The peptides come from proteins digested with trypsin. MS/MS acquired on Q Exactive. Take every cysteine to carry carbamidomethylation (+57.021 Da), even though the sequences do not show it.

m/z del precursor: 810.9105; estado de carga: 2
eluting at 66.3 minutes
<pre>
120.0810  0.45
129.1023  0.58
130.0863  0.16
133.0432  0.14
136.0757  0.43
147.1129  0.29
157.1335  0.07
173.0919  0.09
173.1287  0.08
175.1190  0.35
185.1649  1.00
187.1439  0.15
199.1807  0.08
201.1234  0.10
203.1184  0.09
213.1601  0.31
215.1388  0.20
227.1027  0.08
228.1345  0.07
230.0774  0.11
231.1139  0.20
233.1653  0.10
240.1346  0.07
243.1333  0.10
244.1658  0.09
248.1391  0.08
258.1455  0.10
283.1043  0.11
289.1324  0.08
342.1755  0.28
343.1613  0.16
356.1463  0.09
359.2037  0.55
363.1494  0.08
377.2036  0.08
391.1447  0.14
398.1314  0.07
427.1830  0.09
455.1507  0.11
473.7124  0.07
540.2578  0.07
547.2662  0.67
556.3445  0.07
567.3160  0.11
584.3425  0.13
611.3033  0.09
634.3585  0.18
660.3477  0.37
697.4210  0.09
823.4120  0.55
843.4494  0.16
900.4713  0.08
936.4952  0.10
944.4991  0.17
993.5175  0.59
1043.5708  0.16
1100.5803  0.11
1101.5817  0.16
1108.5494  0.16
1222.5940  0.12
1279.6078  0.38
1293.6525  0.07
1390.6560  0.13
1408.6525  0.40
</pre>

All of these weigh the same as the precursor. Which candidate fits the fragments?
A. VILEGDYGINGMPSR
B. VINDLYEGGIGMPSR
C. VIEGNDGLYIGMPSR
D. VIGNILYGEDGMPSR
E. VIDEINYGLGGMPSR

Final answer: C, VIEGNDGLYIGMPSR. b and y ions matched in the spectrum: 5 for A, 6 for B, 12 for C, 5 for D and 5 for E.

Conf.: 90%
Explained peaks: imm. Y = 136.0757 | y1 = 175.1190 | a2 = 185.1649 | b2 = 213.1601 | int IE-28 = 215.1388 | int ND = 230.0774 | int IE = 243.1333 | y3-17 = 342.1755 | y3 = 359.2037 | y5 = 547.2662 | y6 = 660.3477 | y7 = 823.4120 | y8 = 936.4952 | y9 = 993.5175 | y10 = 1108.5494 | y11 = 1222.5940 | y12 = 1279.6078 | y13 = 1408.6525